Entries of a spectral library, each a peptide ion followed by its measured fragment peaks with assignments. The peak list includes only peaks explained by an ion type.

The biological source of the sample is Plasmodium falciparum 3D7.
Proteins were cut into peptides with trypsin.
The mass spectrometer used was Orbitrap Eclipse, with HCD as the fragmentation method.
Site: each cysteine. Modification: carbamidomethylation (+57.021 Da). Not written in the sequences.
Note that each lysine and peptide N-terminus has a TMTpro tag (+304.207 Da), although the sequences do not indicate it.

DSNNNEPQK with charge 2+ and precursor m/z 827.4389
184.072 | 3 <internal-SN-H2O> / 202.082 | 3 <internal-SN> / 226.119 | 4 <internal-PQ> / 229.093 | 7 <internal-NN> / 305.214 | 28 <tag ion> / 420.242 | 50 <b1> /
451.320 | 56 <y1> / 479.280 | 4 <a2> / 507.274 | 8 <b2> / 579.379 | 9 <y2> / 593.322 | 3 <a3> / 621.317 | 11 <b3> /
658.420 | 3 <y3-H2O> / 676.432 | 100 <y3> / 707.365 | 4 <a4> / 735.359 | 14 <b4> / 787.460 | 12 <y4-H2O> / 805.476 | 8 <y4> /
818.429 | 4 <precursor-H2O++> / 818.924 | 8 <precursor-NH3++> / 821.408 | 7 <a5> / 832.378 | 5 <b5-NH3> / 849.403 | 25 <b5> / 919.517 | 8 <y5> /
950.450 | 25 <a6> / 961.418 | 9 <b6-NH3> / 978.445 | 59 <b6> / 1203.555 | 5 <b8> / 1234.635 | 6 <y8>
Estimated confidence: confident

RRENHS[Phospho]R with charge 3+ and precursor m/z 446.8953
110.071 | 34 <immonium H> / 112.087 | 25 <immonium R-NH3> / 157.108 | 14 <y1-H2O> / 158.092 | 6 <y1-NH3> / 175.119 | 36 <y1> / 244.140 | 20 <y2-H3PO4> /
305.214 | 8 <tag ion> / 309.212 | 16 <b2++> / 373.733 | 5 <b3++> / 381.199 | 13 <y3-H3PO4> / 414.236 | 100 <precursor-H3PO4+++> / 422.242 | 7 <b4-NH3++> /
430.755 | 7 <b4++> / 495.243 | 20 <y4-H3PO4> / 533.797 | 8 <b6-H3PO4++> / 624.285 | 29 <y5-H3PO4>
Estimated confidence: confident

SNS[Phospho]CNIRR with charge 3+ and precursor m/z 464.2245
112.087 | 19 <immonium R-NH3> / 157.109 | 7 <y1-H2O> / 158.093 | 10 <y1-NH3> / 175.119 | 100 <y1> / 271.164 | 4 <y4-NH3++> / 279.677 | 4 <y4++> /
305.215 | 9 <tag ion> / 314.194 | 22 <y2-NH3> / 331.221 | 4 <y2> / 359.692 | 13 <y5++> / 392.247 | 22 <b1> / 394.203 | 10 <y6-H3PO4++> /
427.277 | 22 <y3-NH3> / 431.566 | 72 <precursor-H3PO4+++> / 451.225 | 10 <y7-H3PO4++> / 506.290 | 24 <b2> / 541.320 | 25 <y4-NH3> / 575.312 | 8 <b3-H3PO4> /
701.351 | 12 <y5-NH3> / 849.383 | 5 <b5-H3PO4> / 901.441 | 5 <y7-H3PO4>
Estimated confidence: confident

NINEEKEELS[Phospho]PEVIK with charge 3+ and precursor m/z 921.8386
305.214 | 38 <tag ion> / 326.171 | 10 <internal-PEV> / 391.261 | 8 <a1> / 419.257 | 34 <b1> / 451.320 | 100 <y1> / 504.347 | 10 <a2> /
532.342 | 16 <b2> / 564.404 | 39 <y2> / 646.384 | 12 <b3> / 663.473 | 18 <y3> / 668.892 | 6 <b6++> / 733.410 | 12 <b7++> /
733.912 | 13 <b7++ 13C> / 747.434 | 5 <a4> / 775.427 | 14 <b4> / 792.514 | 6 <y4> / 797.931 | 19 <b8++> / 798.433 | 22 <b8++ 13C> /
888.984 | 25 <b10-H3PO4++> / 889.178 | 5 <precursor-H3PO4+++> / 889.569 | 43 <y5> / 904.470 | 16 <b5> / 958.590 | 8 <y6-H3PO4> / 1002.031 | 7 <b12-H3PO4++> /
1002.533 | 15 <b12-H3PO4++ 13C> / 1051.567 | 10 <b13-H3PO4++> / 1071.671 | 5 <y7-H3PO4> / 1329.757 | 3 <y9-H3PO4>
Estimated confidence: confident